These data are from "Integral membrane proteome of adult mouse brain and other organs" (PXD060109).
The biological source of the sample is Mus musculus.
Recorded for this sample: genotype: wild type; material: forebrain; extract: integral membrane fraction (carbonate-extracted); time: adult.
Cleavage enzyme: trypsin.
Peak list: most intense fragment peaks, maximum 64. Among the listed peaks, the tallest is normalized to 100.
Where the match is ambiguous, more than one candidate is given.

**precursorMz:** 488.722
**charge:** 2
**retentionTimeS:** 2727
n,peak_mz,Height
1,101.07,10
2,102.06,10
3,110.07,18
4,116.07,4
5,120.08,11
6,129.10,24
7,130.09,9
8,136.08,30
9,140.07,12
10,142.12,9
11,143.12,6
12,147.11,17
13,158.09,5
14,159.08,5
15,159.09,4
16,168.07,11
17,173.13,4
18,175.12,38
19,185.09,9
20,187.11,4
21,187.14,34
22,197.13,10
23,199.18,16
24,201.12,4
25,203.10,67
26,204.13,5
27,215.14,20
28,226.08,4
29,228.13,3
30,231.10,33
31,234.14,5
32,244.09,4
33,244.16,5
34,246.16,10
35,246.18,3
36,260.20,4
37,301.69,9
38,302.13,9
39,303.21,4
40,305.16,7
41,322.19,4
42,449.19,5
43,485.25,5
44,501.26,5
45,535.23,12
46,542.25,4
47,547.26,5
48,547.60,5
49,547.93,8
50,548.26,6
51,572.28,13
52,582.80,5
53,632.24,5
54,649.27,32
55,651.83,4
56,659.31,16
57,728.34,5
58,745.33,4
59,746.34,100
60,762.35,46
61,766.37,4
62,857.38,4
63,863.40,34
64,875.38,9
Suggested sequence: TESSSYFR (prob. 0.99)
Elemental formula: C42H61N11O16
Calculated mass: 975.4298 Da
Matched intensity: 42%
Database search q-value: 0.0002
Precursor neutral mass: 975.429 Da
Peak assignments:
102.06 → Imm-E
120.08 → Imm-F
136.08 → Imm-Y
158.09 → y1-NH3
175.12 → y1
203.10 → a2
231.10 → b2
305.16 → y2-NH3
322.19 → y2
485.25 → y3
572.28 → y4
659.31 → y5
746.34 → y6
857.38 → y7-H2O
875.38 → y7